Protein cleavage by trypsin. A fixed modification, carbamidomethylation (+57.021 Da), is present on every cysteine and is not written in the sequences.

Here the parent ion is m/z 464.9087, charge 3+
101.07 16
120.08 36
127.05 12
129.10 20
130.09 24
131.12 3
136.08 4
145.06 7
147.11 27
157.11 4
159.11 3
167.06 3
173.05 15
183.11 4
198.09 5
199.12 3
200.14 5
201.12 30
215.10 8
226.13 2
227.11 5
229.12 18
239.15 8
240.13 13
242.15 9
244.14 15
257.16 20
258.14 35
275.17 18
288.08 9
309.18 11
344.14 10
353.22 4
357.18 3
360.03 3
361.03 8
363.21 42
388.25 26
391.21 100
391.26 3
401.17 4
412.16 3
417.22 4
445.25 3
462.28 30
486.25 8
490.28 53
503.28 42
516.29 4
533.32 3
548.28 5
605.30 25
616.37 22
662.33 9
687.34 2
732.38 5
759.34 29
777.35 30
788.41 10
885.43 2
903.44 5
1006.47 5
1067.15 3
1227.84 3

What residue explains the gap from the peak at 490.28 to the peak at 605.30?
The interval measures 115.02 and matches aspartate (D), residue mass 115.03.

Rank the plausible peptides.
RSFVDGDLDIQK, probability 0.99

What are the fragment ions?
y1 = 147.11; y2 = 275.17; y3 = 388.25; y4 = 503.28; y5 = 616.37; y7 = 788.41; y8 = 903.44; b2 = 244.14; b3 = 391.21; b4 = 490.28; b5 = 605.30; b6 = 662.33; b7 = 777.35; y1-H2O = 129.10; y1-NH3 = 130.09; y2-H2O = 257.16; y2-NH3 = 258.14; y4-NH3 = 486.25; y8-H2O = 885.43; b2-H2O = 226.13; b2-NH3 = 227.11; b7-H2O = 759.34; a3 = 363.21; a4 = 462.28; internal DG-CO = 145.06; internal DG = 173.05; internal DL-CO = 201.12; internal VD = 215.10; internal DL = 229.12; internal IQ = 242.15; internal DGD = 288.08; internal DLD = 344.14; internal DIQ = 357.18; internal DGDL = 401.17; immonium Q = 101.07; immonium F = 120.08

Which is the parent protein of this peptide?
Uncharacterized protein (B0X41_06325, A0A2A6X351, Helicobacter pylori), residues 29 to 40 (not unique: other genes encoding it, 21).

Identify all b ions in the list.
b2, b3, b4, b5, b6 and b7.